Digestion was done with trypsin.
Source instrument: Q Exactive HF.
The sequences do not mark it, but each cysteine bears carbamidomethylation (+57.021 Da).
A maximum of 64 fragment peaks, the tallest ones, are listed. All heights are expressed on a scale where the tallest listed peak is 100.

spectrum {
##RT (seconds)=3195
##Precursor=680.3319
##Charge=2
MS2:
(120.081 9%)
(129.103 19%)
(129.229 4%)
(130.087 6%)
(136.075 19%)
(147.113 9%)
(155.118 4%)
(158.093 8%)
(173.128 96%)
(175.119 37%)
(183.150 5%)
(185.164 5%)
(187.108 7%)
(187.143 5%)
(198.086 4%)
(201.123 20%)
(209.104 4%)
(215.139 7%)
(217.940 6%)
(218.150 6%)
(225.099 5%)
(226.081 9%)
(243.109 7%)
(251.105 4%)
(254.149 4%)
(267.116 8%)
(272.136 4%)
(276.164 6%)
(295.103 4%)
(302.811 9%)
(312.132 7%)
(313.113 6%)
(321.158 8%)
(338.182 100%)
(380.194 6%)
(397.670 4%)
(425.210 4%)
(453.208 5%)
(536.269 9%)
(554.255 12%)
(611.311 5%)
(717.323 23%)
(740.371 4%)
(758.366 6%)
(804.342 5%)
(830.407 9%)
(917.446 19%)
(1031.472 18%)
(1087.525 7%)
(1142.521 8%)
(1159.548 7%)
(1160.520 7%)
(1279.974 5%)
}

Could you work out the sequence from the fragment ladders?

The 2+ precursor at m/z 680.3319 corresponds to a neutral mass of 1358.649 Da.

y fragments, read from the C-terminus, starting with one water and one proton (19.018):
y1 175.119: +156.101 = R
y2 338.182: +163.063 = Y
y3 453.208: +115.026 = D
y4 554.255: +101.047 = T
y5 717.323: +163.068 = Y
y6 830.407: +113.084 = L/I
y7 917.446: +87.039 = S
y8 1031.472: +114.026 = N
y9 1159.548: +128.076 = Q
Step from the final y ion to the whole peptide (MH+): 200.11 = tentatively L/I + S, or T + V, order unknown

Sequence with mass gaps: <gap 200.11>QNSLYTDYR. L stands for leucine or isoleucine, which have the same mass.

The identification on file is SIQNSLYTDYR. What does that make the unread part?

SI weighs 200.116, for the gap of 200.11.
Calculated mass 1358.647 Da; observed 1358.649 Da.

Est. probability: 0.99
Peak labels: 338.182 -> y2, 173.128 -> a2, 175.119 -> y1, 717.323 -> y5, 201.123 -> b2, 136.075 -> Y immonium, 917.446 -> y7, 1031.472 -> y8, 554.255 -> y4, 830.407 -> y6, 1142.521 -> y9-NH3, 321.158 -> y2-NH3, 158.093 -> y1-NH3, 243.109 -> int(QN), 1159.548 -> y9, 453.208 -> y3, 425.210 -> b4-H2O